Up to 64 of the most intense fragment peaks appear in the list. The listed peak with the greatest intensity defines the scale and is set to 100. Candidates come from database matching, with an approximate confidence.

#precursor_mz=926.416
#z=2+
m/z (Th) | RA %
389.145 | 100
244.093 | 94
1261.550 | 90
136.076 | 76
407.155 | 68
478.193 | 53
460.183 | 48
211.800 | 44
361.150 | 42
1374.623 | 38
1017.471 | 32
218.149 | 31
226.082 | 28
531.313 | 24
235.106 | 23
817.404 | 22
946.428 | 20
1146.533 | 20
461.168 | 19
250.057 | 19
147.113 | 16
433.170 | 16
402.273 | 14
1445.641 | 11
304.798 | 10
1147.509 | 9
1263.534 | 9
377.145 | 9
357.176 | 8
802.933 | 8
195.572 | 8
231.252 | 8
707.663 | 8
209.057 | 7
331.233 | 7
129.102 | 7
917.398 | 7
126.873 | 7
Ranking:
* ENYAIDEAENGDEAIAK: 99%
Chemical formula: C77H118N20O33 | Calculated mass: 1850.8170 Da | Share of listed intensity explained: 74% | Source protein: Transcriptional regulatory protein ResD (resD, P35163) | Species: Bacillus subtilis | Measured neutral mass: 1850.817 Da
Ion assignments:
ion	m/z
b3-H2O	389.145
b2	244.093
y12	1261.550
imm. Y	136.076
b3	407.155
b4	478.193
b4-H2O	460.183
y13	1374.623
y2	218.149
b2-H2O	226.082
y5	531.313
internal YA	235.106
y8	817.404
y11	1146.533
b4-NH3	461.168
y1	147.113
y4	402.273
y3	331.233
y1-H2O	129.102

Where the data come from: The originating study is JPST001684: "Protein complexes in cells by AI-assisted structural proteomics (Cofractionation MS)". This one is from Bacillus subtilis subsp. subtilis str. 168. B. subtilis 168 cells crosslinked in cell with DSSO or untreated, lysed, native size-exclusion co-fractionation, trypsin digestion, C18 cleanup; label-free LC-MS/MS on Q Exactive HF with Ultimate 3000, 90 min gradient; MaxQuant peak lists. Recorded for this sample: strain: 168. The proteins were cleaved with trypsin.